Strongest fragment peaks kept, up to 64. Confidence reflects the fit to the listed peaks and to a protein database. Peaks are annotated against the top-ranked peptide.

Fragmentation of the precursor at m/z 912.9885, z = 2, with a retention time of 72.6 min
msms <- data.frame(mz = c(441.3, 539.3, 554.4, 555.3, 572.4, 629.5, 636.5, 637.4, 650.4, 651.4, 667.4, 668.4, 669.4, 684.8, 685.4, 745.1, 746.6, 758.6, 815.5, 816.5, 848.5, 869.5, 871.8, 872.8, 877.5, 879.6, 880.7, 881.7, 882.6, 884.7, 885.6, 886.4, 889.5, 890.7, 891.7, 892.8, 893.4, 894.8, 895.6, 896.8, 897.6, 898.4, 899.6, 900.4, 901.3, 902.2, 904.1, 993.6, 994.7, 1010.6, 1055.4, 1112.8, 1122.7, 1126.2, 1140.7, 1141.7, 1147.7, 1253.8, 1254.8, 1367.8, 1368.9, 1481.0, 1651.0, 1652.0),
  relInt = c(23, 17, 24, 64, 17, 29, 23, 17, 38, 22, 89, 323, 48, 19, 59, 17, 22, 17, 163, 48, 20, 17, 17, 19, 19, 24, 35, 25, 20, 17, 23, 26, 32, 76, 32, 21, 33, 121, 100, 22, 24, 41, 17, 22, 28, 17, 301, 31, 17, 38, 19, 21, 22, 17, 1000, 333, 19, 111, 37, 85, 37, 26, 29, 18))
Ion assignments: {"629.5": "y5", "758.6": "y6", "815.5": "y7", "1140.7": "y10", "1253.8": "y11", "1367.8": "y12", "1481.0": "y13", "572.4": "b5", "685.4": "b6", "1010.6": "b9", "1651.0": "b15", "897.6": "y8-NH3", "1122.7": "y10-H2O", "441.3": "b4-NH3", "554.4": "b5-H2O", "555.3": "b5-NH3", "667.4": "b6-H2O", "668.4": "b6-NH3", "893.4": "b8-H2O", "993.6": "b9-NH3", "904.1": "p-H2O 2+", "669.4": "b6-NH3 M+1", "816.5": "y7 M+1", "994.7": "b9-NH3 M+1", "1141.7": "y10 M+1", "1254.8": "y11 M+1", "1368.9": "y12 M+1", "1652.0": "b15 M+1"}
Call: QSELNLPEVGELELVR
Chance of being right: 99%
Modifications: none
Formula: C79H133N21O28
Monoisotopic mass: 1823.9629 Da
Bonds covered: 8 of 15
Protein match: Probable glycine dehydrogenase (decarboxylating) subunit 2 (gcvPB, Q186L4)
Protein positions: 42-57
Species: Clostridioides difficile
Neutral mass: 1823.962 Da
Stretches of unproven order: Q1-E3, P7-V9, L12-V15

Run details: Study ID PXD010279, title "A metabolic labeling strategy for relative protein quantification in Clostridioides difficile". Sample: Clostridioides difficile 630. Recorded for this sample: strain: 630Δerm; material: cells; extract: cytosolic protein fraction; medium: brain heart infusion (BHI) complex medium; time: late exponential phase; internal standard: 15N-labelled cells grown on 15N-CDCM. Cleavage enzyme: trypsin. Precursors were fragmented using CID; instrument: LTQ Orbitrap Velos. Low-resolution MS/MS; allow 0.5 m/z on fragment masses.